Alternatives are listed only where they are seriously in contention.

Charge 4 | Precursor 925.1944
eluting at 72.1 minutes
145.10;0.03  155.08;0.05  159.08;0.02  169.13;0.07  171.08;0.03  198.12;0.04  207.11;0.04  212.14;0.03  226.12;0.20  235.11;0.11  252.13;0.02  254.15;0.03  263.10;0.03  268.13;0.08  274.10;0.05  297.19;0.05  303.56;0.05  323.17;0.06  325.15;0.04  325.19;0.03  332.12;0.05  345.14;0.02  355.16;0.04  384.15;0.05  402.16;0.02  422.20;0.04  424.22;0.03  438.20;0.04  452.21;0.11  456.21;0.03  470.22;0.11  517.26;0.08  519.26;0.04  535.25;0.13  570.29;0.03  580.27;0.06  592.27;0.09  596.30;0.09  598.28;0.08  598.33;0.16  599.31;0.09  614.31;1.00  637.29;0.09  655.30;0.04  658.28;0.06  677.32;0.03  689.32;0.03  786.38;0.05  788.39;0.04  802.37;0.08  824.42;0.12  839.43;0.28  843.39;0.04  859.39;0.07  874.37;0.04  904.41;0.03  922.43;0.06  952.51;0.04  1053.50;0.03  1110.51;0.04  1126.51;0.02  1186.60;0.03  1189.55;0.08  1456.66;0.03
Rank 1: TGDAGPVGPP(ox)GPP(ox)GP(ox)PGPPGPPSGGFDFSFLPQPP(ox)QEK
Posterior probability: 15%
Alternative assignments: TGDAGPVGP(ox)PGPP(ox)GPP(ox)GPPGPPSGGFDFSFLPQPP(ox)QEK - 15%; TGDAGPVGP(ox)PGPP(ox)GPPGPP(ox)GPPSGGFDFSFLPQPP(ox)QEK - 5%
Fragment assignments (best match): 155.08 GP internal, 159.08 b2, 171.08 P(ox)G internal, 198.12 PQ-CO internal, 207.11 FS-CO internal, 226.12 PQ internal, 235.11 FS internal, 252.13 PGP internal, 254.15 GPV internal, 263.10 FD internal, 268.13 GPP(ox) internal, 274.10 b3, 323.17 PQP internal, 325.15 GPP(ox)G internal, 325.19 AGPV internal, 345.14 b4, 384.15 b5-H2O, 402.16 b5, 438.20 P(ox)GPP(ox)G internal, 517.26 y4, 519.26 P(ox)PGPPG internal, 535.25 PP(ox)GPP(ox)G internal, 570.29 a7, 580.27 b7-H2O, 596.30 y5-H2O, 598.28 b7, 614.31 y5, 637.29 b8-H2O, 655.30 b8, 839.43 y7, 904.41 b11-H2O, 922.43 b11, 952.51 y8, 1186.60 y10, 1189.55 b14, 1456.66 b17

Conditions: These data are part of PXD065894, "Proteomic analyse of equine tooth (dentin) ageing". Biological source: Equus caballus. Protease: trypsin. MS used: Q Exactive HF.